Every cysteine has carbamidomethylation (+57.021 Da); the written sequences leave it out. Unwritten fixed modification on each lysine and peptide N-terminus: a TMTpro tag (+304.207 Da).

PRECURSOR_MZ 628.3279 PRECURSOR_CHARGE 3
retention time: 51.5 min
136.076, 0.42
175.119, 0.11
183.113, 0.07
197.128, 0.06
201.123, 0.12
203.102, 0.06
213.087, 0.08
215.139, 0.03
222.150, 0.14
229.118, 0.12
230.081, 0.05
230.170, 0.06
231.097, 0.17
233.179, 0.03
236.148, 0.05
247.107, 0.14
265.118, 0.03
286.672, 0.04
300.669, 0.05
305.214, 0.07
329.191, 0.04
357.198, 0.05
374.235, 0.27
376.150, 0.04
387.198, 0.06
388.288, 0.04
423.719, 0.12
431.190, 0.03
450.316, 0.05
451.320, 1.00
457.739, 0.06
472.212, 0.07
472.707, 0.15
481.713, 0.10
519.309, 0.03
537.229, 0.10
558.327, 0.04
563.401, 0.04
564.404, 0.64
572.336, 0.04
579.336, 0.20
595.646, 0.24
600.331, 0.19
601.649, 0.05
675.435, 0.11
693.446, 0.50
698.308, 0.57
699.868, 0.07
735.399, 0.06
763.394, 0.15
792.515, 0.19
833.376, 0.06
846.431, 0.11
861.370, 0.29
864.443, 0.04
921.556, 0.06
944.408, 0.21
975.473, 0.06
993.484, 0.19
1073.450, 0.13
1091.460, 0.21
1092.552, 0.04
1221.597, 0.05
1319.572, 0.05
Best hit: S[+79.9663]PEYTEVELK, secure
Formula: C69[13C]14H134N13[15N]4O29P | Species: Homo sapiens | Neutral mass: 1881.962 Da
Interpreted peaks:
136.076, 0.42 (imm Y)
175.119, 0.11 (none)
183.113, 0.07 (none)
197.128, 0.06 (none)
201.123, 0.12 (internal EV-CO)
203.102, 0.06 (internal TE-CO)
213.087, 0.08 (internal TE-H2O)
215.139, 0.03 (none)
222.150, 0.14 (none)
229.118, 0.12 (internal EV)
230.081, 0.05 (none)
230.170, 0.06 (none)
231.097, 0.17 (internal TE)
233.179, 0.03 (none)
236.148, 0.05 (none)
247.107, 0.14 (internal YT-H2O)
265.118, 0.03 (internal YT)
286.672, 0.04 (none)
300.669, 0.05 (none)
305.214, 0.07 (cleaved tag)
329.191, 0.04 (none)
357.198, 0.05 (none)
374.235, 0.27 (none)
376.150, 0.04 (none)
387.198, 0.06 (none)
388.288, 0.04 (none)
423.719, 0.12 (none)
431.190, 0.03 (none)
450.316, 0.05 (none)
451.320, 1.00 (y1)
457.739, 0.06 (none)
472.212, 0.07 (b1)
472.707, 0.15 (none)
481.713, 0.10 (none)
519.309, 0.03 (none)
537.229, 0.10 (none)
558.327, 0.04 (none)
563.401, 0.04 (none)
564.404, 0.64 (y2)
572.336, 0.04 (none)
579.336, 0.20 (none)
595.646, 0.24 (none)
600.331, 0.19 (b3-H3PO4)
601.649, 0.05 (none)
675.435, 0.11 (y3-H2O)
693.446, 0.50 (y3)
698.308, 0.57 (b3)
699.868, 0.07 (none)
735.399, 0.06 (none)
763.394, 0.15 (b4-H3PO4)
792.515, 0.19 (y4)
833.376, 0.06 (a4)
846.431, 0.11 (none)
861.370, 0.29 (b4)
864.443, 0.04 (b5-H3PO4)
921.556, 0.06 (y5)
944.408, 0.21 (b5-H2O)
975.473, 0.06 (none)
993.484, 0.19 (b6-H3PO4)
1073.450, 0.13 (b6-H2O)
1091.460, 0.21 (b6)
1092.552, 0.04 (b7-H3PO4)
1221.597, 0.05 (b8-H3PO4)
1319.572, 0.05 (b8)

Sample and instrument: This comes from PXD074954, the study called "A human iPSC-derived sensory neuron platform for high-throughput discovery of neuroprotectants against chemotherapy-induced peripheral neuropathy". Sampled organism(s): Homo sapiens. The sample: run type: fraction series; extract: Fe-NTA phosphopeptide enrichment; fraction: 9. Proteins were cut into peptides with trypsin. Acquisition details: instrument Orbitrap Ascend, fragmentation HCD.